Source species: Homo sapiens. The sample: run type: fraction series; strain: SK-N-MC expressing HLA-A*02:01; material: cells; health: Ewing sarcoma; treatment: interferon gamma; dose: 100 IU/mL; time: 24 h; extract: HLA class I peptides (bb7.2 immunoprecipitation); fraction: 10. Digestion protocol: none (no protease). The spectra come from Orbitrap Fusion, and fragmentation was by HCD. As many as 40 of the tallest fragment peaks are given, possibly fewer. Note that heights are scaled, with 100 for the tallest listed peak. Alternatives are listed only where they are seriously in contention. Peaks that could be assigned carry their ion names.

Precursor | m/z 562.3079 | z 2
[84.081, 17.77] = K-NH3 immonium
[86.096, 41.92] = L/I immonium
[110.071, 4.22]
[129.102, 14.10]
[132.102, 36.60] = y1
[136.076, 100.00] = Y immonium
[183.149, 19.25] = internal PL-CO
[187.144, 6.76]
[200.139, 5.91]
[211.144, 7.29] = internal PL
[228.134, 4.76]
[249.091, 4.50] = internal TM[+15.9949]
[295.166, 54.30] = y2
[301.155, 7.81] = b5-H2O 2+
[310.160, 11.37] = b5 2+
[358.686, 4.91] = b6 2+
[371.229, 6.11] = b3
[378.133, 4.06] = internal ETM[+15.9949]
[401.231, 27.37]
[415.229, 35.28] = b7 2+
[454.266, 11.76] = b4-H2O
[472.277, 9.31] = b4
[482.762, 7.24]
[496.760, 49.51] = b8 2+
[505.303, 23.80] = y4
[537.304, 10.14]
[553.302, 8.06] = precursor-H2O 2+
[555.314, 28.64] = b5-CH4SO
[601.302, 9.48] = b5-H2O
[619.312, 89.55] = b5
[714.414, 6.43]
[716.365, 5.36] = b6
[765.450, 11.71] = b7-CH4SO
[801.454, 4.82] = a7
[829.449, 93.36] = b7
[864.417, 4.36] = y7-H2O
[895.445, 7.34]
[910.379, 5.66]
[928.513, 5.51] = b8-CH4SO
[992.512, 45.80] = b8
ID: KLETM[+15.9949]PLYL (99%)
PTMs: oxidation on M5; Formula: C52H86N10O15S; Matched intensity: 88%; Cleavages seen: 6 of 8; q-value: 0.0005; Protein's organism: Homo sapiens; Measured neutral mass: 1122.601 Da; Order not fixed by the main ion series: K1-E3